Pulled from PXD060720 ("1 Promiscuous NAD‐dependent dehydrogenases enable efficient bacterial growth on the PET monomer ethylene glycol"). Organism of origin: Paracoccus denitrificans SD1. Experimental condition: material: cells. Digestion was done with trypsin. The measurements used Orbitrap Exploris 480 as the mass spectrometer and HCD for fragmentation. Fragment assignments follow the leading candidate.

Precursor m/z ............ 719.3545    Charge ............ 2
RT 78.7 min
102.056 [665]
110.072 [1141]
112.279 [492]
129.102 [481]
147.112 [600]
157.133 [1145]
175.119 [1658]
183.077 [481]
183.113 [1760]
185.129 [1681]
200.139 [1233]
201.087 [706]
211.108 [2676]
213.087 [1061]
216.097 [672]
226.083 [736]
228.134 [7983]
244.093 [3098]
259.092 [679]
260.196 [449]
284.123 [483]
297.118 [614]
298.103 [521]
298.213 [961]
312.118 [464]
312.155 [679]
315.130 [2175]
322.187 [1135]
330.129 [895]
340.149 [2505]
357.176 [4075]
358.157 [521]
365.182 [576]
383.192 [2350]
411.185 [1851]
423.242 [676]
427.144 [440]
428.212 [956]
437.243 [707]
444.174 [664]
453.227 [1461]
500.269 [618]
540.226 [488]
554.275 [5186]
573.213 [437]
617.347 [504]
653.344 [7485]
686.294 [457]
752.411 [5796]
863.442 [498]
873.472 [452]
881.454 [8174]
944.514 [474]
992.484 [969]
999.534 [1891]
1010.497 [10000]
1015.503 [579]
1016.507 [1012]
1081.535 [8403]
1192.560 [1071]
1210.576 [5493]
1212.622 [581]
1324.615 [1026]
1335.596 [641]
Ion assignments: y1 +R 175.119, y2 +F 322.187, y3 +M 453.227, y4 +T 554.275, y5 +V 653.344, y6 +V 752.411, y7 +E 881.454, y8 +E 1010.497, y9 +A 1081.535, y10 +E 1210.576, y11 +N 1324.615, b2 +LN 228.134, b3 +E 357.176, b4 +A 428.212, b6 +EE 686.294, y7-18 863.442, y8-18 992.484, y10-18 1192.560, b2-17 211.108, b3-17 340.149, b4-17 411.185, b5-17 540.226, a2 200.139, int(EA-18) 183.077, int(EA) 201.087, int(NE-28) 216.097, int(NE-18) 226.083, int(NE) 244.093, int(EE) 259.092, int(NEA-18) 297.118, int(EAE-18) 312.118, int(NEA) 315.130, int(EAE) 330.129, int(NEAE) 444.174, imm E 102.056
Call: LNEAEEVVTMFR
P(correct): 99%
Modified residues: none | Mass error: -1.8 ppm | Matched intensity: 79% | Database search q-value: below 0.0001 | Source protein: GMP synthase [glutamine-hydrolyzing] (guaA, A1B8B9) | Location: 261-272 | Taxon: Paracoccus denitrificans
Further peaks fit a co-eluting peptide: ALLVHAMHAPDPDAVLDEIK (3+, m/z 719.05): y1 147.112, b2 185.129, y2 260.196, b3 298.213, y5 617.347, b8 873.472, b9 944.514, y9 999.534